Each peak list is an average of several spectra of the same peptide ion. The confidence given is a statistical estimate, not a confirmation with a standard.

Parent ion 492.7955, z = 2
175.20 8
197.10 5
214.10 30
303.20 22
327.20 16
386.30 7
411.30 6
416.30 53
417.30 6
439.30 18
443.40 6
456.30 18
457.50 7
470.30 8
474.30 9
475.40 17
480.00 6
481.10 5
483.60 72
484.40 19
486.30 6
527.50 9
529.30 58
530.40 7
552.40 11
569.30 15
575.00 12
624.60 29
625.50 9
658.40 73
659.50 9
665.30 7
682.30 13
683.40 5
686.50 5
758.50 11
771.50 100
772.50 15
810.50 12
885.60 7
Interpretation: VNLEILQR (confidence 0.99)
Mods: none
Molecular formula: C43H77N13O13
Share of listed intensity explained: 79%
Cleavages seen: 7 of 7
Source protein: C-1-tetrahydrofolate synthase, cytoplasmic (SPBC839.16, Q8WZJ7)
Interpreted peaks: y6 (771.50); y5 (658.40); precursor-H2O²⁺ (483.60); y4 (529.30); y3 (416.30); b2 (214.10); y2 (303.20); b4-NH3 (439.30); b4 (456.30); b3 (327.20); b5 (569.30); y6 13C (772.50); b6 (682.30); b7 (810.50); b5-NH3 (552.40); y5 13C (659.50); y1 (175.20); y4 13C (530.40); y7 (885.60); b6-NH3 (665.30); y6²⁺ (386.30); y3 13C (417.30); y7²⁺ (443.40); b2-NH3 (197.10); b6 13C (683.40)

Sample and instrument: Sample origin: Schizosaccharomyces pombe. These are CID spectra. MS2 resolution: low (0.5 m/z tolerance).